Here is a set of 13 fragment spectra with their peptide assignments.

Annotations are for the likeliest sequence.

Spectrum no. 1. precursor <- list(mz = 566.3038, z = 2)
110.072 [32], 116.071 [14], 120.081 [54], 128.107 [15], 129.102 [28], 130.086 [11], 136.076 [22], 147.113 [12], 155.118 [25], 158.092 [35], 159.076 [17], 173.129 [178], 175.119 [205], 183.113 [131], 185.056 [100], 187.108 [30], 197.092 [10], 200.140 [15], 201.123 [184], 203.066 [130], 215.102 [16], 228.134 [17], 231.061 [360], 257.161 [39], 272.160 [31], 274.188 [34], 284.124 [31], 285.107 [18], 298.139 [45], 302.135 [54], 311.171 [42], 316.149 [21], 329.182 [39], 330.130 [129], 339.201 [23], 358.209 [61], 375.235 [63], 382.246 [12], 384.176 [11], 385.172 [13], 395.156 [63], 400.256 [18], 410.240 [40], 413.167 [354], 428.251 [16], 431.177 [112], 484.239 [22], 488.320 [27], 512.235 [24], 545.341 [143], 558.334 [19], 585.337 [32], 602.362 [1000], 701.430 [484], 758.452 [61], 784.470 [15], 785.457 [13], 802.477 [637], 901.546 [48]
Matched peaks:
158.092 y1-NH3+
173.129 int(VT-CO)
175.119 y1+
183.113 int(VT-H2O)
187.108 int(DV-CO)
201.123 int(VT)
203.066 a2+
215.102 int(DV)
228.134 int(GGI)
231.061 b2+
257.161 y2-NH3+
272.160 int(GIT)
274.188 y2+
298.139 int(DVT-H2O)
302.135 a3+
316.149 int(DVT)
329.182 int(GGIT)
330.130 b3+
358.209 y3-NH3+
375.235 y3+
413.167 b4-H2O+
431.177 b4+
488.320 y4+
512.235 b5-H2O+
545.341 y5+
585.337 y6-NH3+
602.362 y6+
701.430 y7+
784.470 y8-H2O+
785.457 y8-NH3+
802.477 y8+
901.546 y9+
Candidate: DDVTVGGITVR
Probability: 0.99

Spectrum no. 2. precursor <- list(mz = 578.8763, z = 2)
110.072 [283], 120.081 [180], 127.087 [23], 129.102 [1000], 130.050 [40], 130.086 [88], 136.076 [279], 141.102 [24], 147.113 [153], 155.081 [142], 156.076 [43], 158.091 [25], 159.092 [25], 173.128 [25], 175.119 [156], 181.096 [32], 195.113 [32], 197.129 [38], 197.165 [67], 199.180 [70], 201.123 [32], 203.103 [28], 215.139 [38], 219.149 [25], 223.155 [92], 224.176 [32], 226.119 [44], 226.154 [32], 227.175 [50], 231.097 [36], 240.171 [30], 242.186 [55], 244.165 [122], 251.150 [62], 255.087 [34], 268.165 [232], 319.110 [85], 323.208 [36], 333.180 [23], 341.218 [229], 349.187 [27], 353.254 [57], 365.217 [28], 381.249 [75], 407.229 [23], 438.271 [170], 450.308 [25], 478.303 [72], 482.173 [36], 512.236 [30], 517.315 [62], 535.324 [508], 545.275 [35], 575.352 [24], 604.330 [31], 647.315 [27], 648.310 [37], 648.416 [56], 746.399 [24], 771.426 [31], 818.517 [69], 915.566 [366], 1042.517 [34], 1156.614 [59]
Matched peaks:
129.102 y1-H2O+
130.086 y1-NH3+
147.113 y1+
224.176 b2-H2O+
226.154 y2-H2O+
242.186 b2+
244.165 y2+
268.165 y5++
323.208 y3-H2O+
341.218 y3+
381.249 y7++
438.271 y4+
478.303 int(PGILP)
535.324 y5+
575.352 int(PGILPP)
818.517 y8+
915.566 y9+
Candidate: KIPGILPPPPK
Probability: 0.99

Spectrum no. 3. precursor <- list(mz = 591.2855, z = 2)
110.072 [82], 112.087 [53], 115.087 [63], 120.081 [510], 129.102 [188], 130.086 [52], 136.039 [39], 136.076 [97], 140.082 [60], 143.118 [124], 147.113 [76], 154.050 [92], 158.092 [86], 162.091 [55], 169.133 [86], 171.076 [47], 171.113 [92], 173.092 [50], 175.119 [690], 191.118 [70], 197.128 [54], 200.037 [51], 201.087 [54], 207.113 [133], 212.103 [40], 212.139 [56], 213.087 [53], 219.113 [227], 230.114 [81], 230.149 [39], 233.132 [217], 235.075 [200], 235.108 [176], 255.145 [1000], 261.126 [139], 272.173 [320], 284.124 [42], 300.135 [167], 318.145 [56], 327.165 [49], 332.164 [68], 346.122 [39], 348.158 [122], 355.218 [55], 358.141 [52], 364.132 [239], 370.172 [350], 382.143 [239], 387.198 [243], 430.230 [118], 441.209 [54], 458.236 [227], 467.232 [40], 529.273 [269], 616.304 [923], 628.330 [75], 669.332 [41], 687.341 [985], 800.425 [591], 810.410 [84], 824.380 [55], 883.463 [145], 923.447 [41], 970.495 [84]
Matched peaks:
112.087 immonium R-NH3
120.081 immonium F
158.092 y1-NH3+
175.119 y1+
207.113 a2+
212.103 int(ASA-H2O)
213.087 int(PD)
230.114 int(ASA)
233.132 int(M(ox)L-CO)
235.075 int(SM(ox))
235.108 b2+
261.126 int(M(ox)L)
284.124 int(APD)
318.145 b3-CH4SO+
327.165 int(SAAP)
332.164 int(M(ox)LA)
348.158 int(SM(ox)L)
364.132 b3-H2O+
370.172 y3-NH3+
382.143 b3+
387.198 y3+
441.209 y4-NH3+
458.236 y4+
529.273 y5+
616.304 y6+
669.332 y7-H2O+
687.341 y7+
800.425 y8+
883.463 y9-CH4SO+
970.495 y10-CH4SO+
Candidate: FSM(ox)LASAAPDR
Probability: 0.99

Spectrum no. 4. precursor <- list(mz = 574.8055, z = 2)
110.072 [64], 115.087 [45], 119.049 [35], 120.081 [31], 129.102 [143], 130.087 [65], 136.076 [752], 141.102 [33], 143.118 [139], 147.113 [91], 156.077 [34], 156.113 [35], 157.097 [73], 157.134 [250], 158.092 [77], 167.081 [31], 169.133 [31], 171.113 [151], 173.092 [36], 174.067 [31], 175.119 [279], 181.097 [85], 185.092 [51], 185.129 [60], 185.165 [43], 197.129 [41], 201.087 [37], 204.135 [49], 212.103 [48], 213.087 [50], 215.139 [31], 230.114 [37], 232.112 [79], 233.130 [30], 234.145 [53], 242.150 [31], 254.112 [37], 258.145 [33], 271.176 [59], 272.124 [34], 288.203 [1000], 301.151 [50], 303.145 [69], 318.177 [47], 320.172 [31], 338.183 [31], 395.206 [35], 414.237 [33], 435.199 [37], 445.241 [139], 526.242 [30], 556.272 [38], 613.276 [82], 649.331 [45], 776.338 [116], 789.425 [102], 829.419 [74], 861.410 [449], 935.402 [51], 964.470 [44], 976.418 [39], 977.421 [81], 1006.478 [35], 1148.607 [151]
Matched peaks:
136.076 immonium Y
158.092 y1-NH3+
175.119 y1+
185.092 int(PD-CO)
197.129 int(TL-H2O)
213.087 int(PD)
215.139 int(TL)
271.176 y2-NH3+
288.203 y2+
303.145 b2-NH3+
320.172 b2+
435.199 b3+
649.331 b5+
861.410 b7+
1148.607 precursor+
Candidate: YRDTLPDIR
Probability: 0.95

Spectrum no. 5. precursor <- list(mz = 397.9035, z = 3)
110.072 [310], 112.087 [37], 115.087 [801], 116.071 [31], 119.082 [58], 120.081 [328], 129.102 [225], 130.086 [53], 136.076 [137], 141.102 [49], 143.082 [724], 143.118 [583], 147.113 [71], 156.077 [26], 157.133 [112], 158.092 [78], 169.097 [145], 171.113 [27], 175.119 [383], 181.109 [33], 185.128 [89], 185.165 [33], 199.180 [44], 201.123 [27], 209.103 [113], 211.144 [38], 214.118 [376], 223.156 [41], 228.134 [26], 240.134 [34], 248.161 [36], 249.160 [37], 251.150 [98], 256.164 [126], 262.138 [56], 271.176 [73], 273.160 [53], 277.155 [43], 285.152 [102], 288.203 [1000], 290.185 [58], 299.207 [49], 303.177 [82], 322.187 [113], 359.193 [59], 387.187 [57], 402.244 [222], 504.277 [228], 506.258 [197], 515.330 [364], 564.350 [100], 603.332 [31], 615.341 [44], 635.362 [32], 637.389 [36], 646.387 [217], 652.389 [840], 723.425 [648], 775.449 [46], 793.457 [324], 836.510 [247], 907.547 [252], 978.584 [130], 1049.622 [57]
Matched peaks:
110.072 immonium H
112.087 immonium R-NH3
115.087 a2+
143.082 b2+
157.133 int(AL-CO)
158.092 y1-NH3+
175.119 y1+
181.109 int(AH-CO)
185.128 int(AL)
209.103 int(AH)
214.118 b3+
223.156 int(HL-CO)
228.134 int(VQ)
251.150 int(HL)
256.164 int(AAL)
285.152 b4+
303.177 y2+
322.187 int(LAH)
402.244 y3+
515.330 y4+
635.362 y5-NH3+
652.389 y5+
723.425 y6+
836.510 y7+
907.547 y8+
978.584 y9+
1049.622 y10+
Candidate: AAAAALAHLVQR
Probability: 0.99

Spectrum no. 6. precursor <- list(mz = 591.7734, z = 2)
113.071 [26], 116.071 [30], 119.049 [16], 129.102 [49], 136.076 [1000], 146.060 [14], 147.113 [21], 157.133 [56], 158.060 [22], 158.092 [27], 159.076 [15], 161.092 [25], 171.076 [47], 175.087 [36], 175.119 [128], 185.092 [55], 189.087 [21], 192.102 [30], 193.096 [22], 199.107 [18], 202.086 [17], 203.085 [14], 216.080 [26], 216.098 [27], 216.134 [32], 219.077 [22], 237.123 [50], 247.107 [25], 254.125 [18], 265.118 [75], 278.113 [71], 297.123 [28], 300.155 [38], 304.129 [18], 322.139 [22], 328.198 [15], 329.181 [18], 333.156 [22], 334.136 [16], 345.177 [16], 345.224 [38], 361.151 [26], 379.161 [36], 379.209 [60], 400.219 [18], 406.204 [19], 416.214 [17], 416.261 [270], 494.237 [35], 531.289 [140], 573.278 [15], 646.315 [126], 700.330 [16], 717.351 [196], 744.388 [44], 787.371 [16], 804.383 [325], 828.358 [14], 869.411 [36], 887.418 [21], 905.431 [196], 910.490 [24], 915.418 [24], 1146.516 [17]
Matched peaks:
136.076 immonium Y
158.092 y1-NH3+
159.076 int(SA)
161.092 int(TS-CO)
171.076 int(TS-H2O)
175.119 y1+
189.087 int(TS)
237.123 int(YT-CO)
247.107 int(YT-H2O)
265.118 int(YT)
278.113 b3+
304.129 int(GYT-H2O)
322.139 int(GYT)
328.198 y3-NH3+
345.224 y3+
361.151 b4-H2O+
379.161 b4+
416.261 y4+
531.289 y5+
646.315 y6+
700.330 y7-NH3+
717.351 y7+
804.383 y8+
887.418 y9-H2O+
905.431 y9+
Candidate: GGYTSADDAGLR
Probability: 0.99

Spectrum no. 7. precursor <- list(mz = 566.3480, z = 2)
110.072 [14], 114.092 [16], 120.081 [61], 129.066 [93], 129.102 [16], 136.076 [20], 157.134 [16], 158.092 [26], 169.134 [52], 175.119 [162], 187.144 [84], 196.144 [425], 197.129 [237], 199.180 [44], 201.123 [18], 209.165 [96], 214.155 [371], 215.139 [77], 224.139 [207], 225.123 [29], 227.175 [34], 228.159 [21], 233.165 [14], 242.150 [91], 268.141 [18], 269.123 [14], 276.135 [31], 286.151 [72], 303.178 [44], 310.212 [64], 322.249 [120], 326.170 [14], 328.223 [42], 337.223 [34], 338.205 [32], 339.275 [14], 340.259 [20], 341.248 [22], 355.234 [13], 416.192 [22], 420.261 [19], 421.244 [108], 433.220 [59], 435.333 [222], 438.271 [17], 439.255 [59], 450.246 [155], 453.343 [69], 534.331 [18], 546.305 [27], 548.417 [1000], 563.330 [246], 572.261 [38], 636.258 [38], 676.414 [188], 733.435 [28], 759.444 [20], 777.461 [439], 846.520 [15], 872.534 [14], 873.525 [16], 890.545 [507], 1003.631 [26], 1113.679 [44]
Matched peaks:
120.081 immonium F
158.092 y1-NH3+
175.119 y1+
187.144 int(IT-CO)
197.129 int(IT-H2O)
199.180 int(II-CO)
214.155 a2+
215.139 int(IT)
224.139 b2-H2O+
225.123 b2-NH3+
227.175 int(II)
242.150 b2+
276.135 int(FQ)
286.151 y2-NH3+
303.178 y2+
310.212 int(IIT-H2O)
328.223 int(IIT)
337.223 b3-H2O+
338.205 b3-NH3+
355.234 b3+
433.220 y3-NH3+
438.271 b4-H2O+
439.255 b4-NH3+
450.246 y3+
546.305 y4-NH3+
563.330 y4+
676.414 y5+
759.444 y6-H2O+
777.461 y6+
872.534 y7-H2O+
873.525 y7-NH3+
890.545 y7+
1003.631 y8+
Candidate: QIITLLFQR
Probability: 0.99

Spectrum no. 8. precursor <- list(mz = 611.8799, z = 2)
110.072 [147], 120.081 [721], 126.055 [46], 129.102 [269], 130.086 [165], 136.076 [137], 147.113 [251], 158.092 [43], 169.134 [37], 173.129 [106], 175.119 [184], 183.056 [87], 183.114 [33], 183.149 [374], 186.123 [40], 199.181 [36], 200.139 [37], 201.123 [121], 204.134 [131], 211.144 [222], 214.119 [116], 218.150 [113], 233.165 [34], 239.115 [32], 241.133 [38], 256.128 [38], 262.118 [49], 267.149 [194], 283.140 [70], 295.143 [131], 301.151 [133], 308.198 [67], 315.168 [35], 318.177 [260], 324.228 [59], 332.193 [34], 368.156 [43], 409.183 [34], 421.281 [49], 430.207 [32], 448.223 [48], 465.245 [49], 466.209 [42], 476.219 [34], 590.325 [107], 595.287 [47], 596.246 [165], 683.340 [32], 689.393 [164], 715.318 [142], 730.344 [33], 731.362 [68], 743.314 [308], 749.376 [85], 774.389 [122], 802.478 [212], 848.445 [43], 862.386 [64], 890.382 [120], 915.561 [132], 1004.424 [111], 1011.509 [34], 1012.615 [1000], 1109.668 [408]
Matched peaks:
158.092 y1-NH3+
175.119 y1+
183.149 a2+
211.144 b2+
283.140 int(VNS-H2O)
301.151 int(VNS)
308.198 b3+
324.228 int(PLL)
421.281 b4+
590.325 y5+
689.393 y6+
802.478 y7+
915.561 y8+
1012.615 y9+
1109.668 y10+
Candidate: LPPLLVNSTIR
Probability: 0.99

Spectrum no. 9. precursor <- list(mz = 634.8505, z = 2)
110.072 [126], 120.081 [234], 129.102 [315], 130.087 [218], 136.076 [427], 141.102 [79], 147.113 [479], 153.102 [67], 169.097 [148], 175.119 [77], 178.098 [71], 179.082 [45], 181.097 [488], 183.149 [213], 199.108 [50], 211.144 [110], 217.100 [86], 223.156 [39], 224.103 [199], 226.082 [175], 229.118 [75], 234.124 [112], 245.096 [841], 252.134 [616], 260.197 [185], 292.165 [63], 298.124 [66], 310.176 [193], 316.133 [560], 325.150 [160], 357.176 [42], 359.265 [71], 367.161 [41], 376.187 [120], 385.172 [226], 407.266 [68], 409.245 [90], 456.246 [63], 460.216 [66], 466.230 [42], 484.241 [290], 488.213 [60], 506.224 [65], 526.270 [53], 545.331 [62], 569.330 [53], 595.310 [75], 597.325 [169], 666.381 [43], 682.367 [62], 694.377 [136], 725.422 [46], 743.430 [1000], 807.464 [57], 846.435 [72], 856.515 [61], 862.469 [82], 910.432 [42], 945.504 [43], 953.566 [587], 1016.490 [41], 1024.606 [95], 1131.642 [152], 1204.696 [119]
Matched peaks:
129.102 y1-H2O+
130.087 y1-NH3+
141.102 int(PA-CO)
147.113 y1+
169.097 int(PA)
181.097 b2-CH4SO+
183.149 int(PI-CO)
199.108 int(PT)
211.144 int(PI)
217.100 a2+
229.118 int(EV)
245.096 b2+
252.134 b3-CH4SO+
260.197 y2+
298.124 b3-H2O+
316.133 b3+
359.265 y3+
385.172 int(PTGE)
409.245 int(PIPT)
484.241 int(PTGEV)
526.270 b5+
545.331 y5+
595.310 int(PIPTGE)
597.325 int(PTGEVI)
725.422 y7-H2O+
743.430 y7+
846.435 b9-CH4SO+
856.515 y8+
910.432 b9+
945.504 b10-CH4SO+
953.566 y9+
1024.606 y10+
Candidate: M(ox)PAPIPTGEVIK
Probability: 0.99

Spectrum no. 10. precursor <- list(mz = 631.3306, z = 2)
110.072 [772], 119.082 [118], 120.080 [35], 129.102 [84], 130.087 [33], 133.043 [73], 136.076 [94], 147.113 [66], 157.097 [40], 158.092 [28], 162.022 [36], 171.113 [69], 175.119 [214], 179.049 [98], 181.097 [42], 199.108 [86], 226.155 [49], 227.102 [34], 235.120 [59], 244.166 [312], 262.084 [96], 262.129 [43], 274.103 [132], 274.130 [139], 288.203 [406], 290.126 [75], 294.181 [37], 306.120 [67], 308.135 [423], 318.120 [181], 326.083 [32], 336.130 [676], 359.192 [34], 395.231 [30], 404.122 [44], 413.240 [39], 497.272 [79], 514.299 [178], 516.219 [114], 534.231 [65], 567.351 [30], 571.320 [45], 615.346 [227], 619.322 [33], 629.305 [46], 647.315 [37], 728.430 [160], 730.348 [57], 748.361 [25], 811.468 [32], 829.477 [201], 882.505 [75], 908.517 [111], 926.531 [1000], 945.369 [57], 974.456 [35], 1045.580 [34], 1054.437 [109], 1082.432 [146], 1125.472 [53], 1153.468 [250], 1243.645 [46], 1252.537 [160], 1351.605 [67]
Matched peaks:
110.072 immonium H
158.092 y1-NH3+
171.113 int(PT-CO)
175.119 y1+
181.097 int(PT-H2O)
199.108 int(PT)
227.102 int(PE)
235.120 int(HP)
288.203 y2+
308.135 a3+
318.120 b3-H2O+
336.130 b3+
413.240 int(PTIT)
497.272 y4-NH3+
514.299 y4+
516.219 b5-H2O+
534.231 b5+
615.346 y5+
619.322 a6+
629.305 b6-H2O+
647.315 b6+
728.430 y6+
730.348 b7-H2O+
748.361 b7+
811.468 y7-H2O+
829.477 y7+
908.517 y8-H2O+
926.531 y8+
974.456 b9+
1045.580 y9-H2O+
Candidate: (pyro)-QSHPTITPEIR
Probability: 0.99

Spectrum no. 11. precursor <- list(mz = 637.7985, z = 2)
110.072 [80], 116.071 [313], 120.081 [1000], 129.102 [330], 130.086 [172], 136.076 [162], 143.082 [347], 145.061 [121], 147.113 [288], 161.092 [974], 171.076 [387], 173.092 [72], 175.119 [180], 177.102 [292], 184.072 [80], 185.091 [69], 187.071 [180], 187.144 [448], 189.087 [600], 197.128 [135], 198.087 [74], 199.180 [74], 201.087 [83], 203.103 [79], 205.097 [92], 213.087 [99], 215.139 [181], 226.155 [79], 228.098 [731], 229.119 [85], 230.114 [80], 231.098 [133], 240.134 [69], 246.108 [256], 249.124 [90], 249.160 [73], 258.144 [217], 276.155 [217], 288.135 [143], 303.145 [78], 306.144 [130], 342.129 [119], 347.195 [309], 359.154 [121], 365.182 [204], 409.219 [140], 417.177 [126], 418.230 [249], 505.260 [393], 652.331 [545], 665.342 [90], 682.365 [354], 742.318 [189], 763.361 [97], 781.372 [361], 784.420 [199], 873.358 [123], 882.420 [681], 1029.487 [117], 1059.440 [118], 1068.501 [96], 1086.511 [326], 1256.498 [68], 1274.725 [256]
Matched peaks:
120.081 immonium F
129.102 y1-H2O+
130.086 y1-NH3+
143.082 int(AA)
145.061 int(SG)
147.113 y1+
161.092 a2+
171.076 b2-H2O+
173.092 int(AE-CO)
177.102 int(GF-CO)
189.087 b2+
201.087 int(AE)
203.103 int(TE-CO)
205.097 int(GF)
213.087 int(TE-H2O)
228.098 b3-H2O+
230.114 int(SAA)
231.098 int(TE)
246.108 b3+
249.124 int(FT)
258.144 y2-H2O+
276.155 y2+
288.135 int(GFT-H2O)
306.144 int(GFT)
347.195 y3+
359.154 int(SAAE)
418.230 y4+
505.260 y5+
652.331 y6+
763.361 y7-H2O+
781.372 y7+
882.420 y8+
1029.487 y9+
1068.501 y10-H2O+
1086.511 y10+
Candidate: TSGFTEFSAAEK
Probability: 0.99

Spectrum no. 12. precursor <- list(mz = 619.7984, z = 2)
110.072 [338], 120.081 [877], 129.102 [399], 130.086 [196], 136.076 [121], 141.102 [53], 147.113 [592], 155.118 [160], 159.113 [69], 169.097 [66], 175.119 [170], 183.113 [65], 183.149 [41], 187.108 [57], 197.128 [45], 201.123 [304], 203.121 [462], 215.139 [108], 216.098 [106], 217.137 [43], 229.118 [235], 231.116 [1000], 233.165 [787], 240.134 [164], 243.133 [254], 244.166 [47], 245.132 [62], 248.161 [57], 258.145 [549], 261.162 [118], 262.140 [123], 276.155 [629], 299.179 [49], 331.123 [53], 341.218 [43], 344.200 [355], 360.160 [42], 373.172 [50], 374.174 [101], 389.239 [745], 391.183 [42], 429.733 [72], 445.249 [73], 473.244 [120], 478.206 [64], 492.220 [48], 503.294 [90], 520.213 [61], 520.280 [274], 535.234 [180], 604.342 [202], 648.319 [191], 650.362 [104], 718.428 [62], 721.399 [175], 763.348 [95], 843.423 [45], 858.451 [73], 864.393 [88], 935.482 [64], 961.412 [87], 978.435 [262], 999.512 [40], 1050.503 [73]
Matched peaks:
120.081 immonium F
129.102 y1-H2O+
130.086 y1-NH3+
147.113 y1+
233.165 a2+
240.134 int(LGS-H2O)
258.145 int(LGS)
261.162 b2+
262.140 y2+
331.123 int(NTD)
373.172 y3-H2O+
391.183 y3+
535.234 y5+
648.319 y6+
763.348 y7+
864.393 y8+
961.412 y9-NH3+
978.435 y9+
Candidate: FINTDLGSEDK
Probability: 0.99

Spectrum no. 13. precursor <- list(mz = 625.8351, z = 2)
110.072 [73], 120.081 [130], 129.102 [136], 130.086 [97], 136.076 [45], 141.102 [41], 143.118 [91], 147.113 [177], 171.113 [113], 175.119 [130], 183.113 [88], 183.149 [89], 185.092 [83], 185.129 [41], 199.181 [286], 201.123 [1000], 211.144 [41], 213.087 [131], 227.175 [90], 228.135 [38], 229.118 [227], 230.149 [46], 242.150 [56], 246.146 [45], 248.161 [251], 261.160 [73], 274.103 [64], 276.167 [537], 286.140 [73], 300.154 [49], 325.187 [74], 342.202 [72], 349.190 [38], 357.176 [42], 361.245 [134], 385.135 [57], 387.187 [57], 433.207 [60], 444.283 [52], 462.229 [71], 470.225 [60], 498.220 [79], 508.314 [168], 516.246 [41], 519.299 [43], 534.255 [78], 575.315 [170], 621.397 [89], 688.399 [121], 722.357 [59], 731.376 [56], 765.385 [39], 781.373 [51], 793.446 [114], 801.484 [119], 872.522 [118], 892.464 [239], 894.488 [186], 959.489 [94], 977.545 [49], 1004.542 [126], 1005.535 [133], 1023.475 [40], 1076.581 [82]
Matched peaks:
120.081 immonium F
129.102 y1-H2O+
130.086 y1-NH3+
147.113 y1+
201.123 a2+
229.118 b2+
230.149 y2-H2O+
242.150 int(LQ)
248.161 y2+
261.160 int(IF)
274.103 int(TGD)
286.140 int(GDI)
357.176 b3+
361.245 y3+
387.187 int(TGDI)
433.207 int(GDIF)
498.220 b5-NH3+
508.314 y4+
621.397 y5+
793.446 y7+
894.488 y8+
1004.542 y9-H2O+
Candidate: DLQTGDIFITK
Probability: 0.99

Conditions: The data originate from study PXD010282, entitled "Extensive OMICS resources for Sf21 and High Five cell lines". The study's record names Spodoptera frugiperda and Trichoplusia ni. Cell pellets lysed by sonication in RapiGest, reduced/alkylated, TCA precipitated, LysC/trypsin digested, HLB desalted, offline high-pH RP fractionation into 10 pooled fractions; nanoLC-MS/MS DDA HCD on Orbitrap Fusion Lumos. Enzymatic digestion was performed using trypsin. Charge deconvolution was applied to those fragments whose charge was readable.